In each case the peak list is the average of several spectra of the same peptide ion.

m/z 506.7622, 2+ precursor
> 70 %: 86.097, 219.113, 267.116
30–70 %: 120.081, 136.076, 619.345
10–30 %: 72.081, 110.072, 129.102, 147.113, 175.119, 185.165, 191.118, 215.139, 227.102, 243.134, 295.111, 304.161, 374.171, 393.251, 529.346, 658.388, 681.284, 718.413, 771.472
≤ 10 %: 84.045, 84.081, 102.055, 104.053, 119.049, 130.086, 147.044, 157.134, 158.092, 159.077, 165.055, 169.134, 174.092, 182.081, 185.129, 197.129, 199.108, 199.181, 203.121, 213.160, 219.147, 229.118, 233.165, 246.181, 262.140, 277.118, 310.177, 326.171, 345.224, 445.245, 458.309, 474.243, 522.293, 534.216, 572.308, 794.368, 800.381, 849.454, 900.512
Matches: {"YMVPEFVK": "secure"}
Elemental formula: C49H73N9O12S
Explained intensity: 46%
Protein: 5-methyltetrahydropteroyltriglutamate--homocysteine methyltransferase (metE, P25665)
Protein positions: 125-132
Protein's organism: Escherichia coli
Identified fragments: a2 (267.116), immonium Y (136.076), immonium F (120.081), y5 (619.345), b2 (295.111), immonium V (72.081), int(PEF) (374.171), y6 (718.413), y1 (147.113), y1-18 (129.102), y3 (393.251), immonium K-17 (84.081), y1-17 (130.086), y2 (246.181), immonium E (102.055), immonium M (104.053), immonium E-18 (84.045), y7 (849.454), int(VPE) (326.171), y4 (522.293), y5^2 (310.177)

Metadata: Taxonomy: Escherichia coli. Fragmentation was done with HCD.